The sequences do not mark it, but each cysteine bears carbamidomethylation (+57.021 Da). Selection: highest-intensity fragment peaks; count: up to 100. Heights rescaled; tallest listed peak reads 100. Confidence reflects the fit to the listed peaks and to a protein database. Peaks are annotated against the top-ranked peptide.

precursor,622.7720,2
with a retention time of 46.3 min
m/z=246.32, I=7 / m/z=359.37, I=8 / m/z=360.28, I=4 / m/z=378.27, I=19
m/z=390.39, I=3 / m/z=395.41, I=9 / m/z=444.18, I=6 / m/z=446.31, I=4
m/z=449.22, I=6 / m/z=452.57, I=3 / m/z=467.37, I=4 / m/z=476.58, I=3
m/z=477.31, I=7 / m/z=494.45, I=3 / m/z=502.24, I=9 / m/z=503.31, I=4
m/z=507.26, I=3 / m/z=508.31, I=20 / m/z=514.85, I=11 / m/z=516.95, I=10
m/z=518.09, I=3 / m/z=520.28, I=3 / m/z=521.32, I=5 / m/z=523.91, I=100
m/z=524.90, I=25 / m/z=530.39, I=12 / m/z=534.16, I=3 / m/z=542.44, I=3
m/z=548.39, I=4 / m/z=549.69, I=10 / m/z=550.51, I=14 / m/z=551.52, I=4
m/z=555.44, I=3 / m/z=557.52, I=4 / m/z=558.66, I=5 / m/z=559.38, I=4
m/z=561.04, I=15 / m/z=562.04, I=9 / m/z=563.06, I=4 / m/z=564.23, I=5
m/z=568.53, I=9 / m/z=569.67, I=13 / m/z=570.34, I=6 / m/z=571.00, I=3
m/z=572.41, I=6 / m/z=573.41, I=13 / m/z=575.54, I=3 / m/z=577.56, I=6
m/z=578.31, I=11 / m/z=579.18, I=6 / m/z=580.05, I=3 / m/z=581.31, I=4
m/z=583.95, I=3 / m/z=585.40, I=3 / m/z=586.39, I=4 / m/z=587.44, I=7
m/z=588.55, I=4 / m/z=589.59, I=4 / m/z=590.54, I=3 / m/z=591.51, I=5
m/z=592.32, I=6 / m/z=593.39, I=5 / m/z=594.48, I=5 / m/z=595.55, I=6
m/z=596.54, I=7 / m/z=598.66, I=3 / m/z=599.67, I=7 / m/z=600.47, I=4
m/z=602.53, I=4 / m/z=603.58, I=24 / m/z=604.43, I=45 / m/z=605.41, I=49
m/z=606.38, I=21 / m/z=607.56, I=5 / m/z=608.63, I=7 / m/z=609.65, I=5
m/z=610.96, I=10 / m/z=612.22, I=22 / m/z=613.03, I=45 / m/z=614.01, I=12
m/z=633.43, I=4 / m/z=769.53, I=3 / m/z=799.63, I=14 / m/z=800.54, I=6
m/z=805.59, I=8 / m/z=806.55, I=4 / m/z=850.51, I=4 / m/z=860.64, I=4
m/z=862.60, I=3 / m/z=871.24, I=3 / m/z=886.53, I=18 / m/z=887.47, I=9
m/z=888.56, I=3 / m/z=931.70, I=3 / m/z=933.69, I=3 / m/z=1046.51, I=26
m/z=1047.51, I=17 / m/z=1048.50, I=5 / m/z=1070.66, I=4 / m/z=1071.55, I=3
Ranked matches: unidentified

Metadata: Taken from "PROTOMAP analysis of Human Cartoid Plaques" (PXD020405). Source species: Homo sapiens. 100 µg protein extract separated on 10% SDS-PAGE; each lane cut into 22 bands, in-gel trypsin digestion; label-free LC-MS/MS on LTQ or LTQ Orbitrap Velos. Experimental condition: material: carotid atherosclerotic plaque tissue; clinical group: carotid atherosclerosis; method: SDS-PAGE in-gel tryptic digest, label-free LC-MS/MS; fraction: gel band 160701145910. Cleaved with trypsin. Frag. method: CID. Low-resolution MS/MS; allow 0.5 m/z on fragment masses.